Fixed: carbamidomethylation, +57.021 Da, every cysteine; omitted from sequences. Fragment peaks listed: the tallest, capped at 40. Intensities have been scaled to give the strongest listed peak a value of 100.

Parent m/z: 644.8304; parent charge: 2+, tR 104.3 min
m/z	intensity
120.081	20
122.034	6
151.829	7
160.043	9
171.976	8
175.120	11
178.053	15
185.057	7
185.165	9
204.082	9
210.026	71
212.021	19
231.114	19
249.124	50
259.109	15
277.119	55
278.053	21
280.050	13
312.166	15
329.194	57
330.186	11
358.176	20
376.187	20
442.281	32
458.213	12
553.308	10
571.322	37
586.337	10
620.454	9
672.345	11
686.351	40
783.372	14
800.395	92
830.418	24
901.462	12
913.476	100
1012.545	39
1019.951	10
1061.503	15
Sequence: EFVLNDELPGR
Certainty: 99%
Alternatives: none found
Formula: C57H89N15O19
Precursor mass error: +0.3 ppm
Matched intensity: 66%
Bonds covered: 8 of 10
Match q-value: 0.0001
Source protein: Flavin-containing monooxygenase 1 (FMO1, Q01740)
Residues: 281-291
Species: Homo sapiens
Neutral mass: 1287.646 Da
Fragment ions: y1 175.120, y3 329.194, y4 442.281, y5 571.322, y6 686.351, y7 800.395, y8 913.476, y9 1012.545, b2 277.119, b3 376.187, y3-NH3 312.166, y5-H2O 553.308, y7-NH3 783.372, b2-H2O 259.109, b3-H2O 358.176, a2 249.124, immonium F 120.081

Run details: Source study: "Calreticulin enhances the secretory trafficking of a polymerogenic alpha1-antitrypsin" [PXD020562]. The sample under study is from Homo sapiens. Sample conditions: strain: Huh7.5; material: hepatoma cells; treatment: transfected with eYFP-ATZ; extract: GFP-Trap pull-down of eYFP-ATZ. The proteins had been digested by trypsin. The spectra were recorded with HCD fragmentation.